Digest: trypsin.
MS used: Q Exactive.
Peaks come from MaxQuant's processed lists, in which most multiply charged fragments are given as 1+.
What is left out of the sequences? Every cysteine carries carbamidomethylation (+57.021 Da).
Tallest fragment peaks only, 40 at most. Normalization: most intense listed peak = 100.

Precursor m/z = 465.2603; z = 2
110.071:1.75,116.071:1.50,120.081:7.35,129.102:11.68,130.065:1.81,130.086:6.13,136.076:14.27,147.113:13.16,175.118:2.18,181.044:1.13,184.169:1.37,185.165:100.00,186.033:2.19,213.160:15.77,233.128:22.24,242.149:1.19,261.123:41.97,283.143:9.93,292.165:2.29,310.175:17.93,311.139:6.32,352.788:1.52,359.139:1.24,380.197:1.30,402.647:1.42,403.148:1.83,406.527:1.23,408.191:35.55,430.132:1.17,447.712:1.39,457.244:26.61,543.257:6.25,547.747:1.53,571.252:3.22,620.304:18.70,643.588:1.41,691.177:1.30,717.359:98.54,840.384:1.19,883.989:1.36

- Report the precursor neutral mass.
  In daltons, 928.506, from (m/z − 1.00728) × 2.

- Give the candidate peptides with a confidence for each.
  1) VIPYFYK - 99%

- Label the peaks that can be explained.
  147.113,y1
310.175,y2
457.244,y3
620.304,y4
717.359,y5
213.160,b2
129.102,y1-H2O
130.086,y1-NH3
292.165,y2-H2O
185.165,a2
233.128,int PY-CO
261.123,int PY
283.143,int YF-CO
311.139,int YF
408.191,int PYF
571.252,int PYFY
120.081,immonium F
136.076,immonium Y

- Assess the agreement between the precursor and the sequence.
  Calculated m/z 465.2602 implies an error of +0.2 ppm.

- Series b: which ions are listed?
  b2.

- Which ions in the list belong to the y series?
  y1, y2, y3, y4 and y5.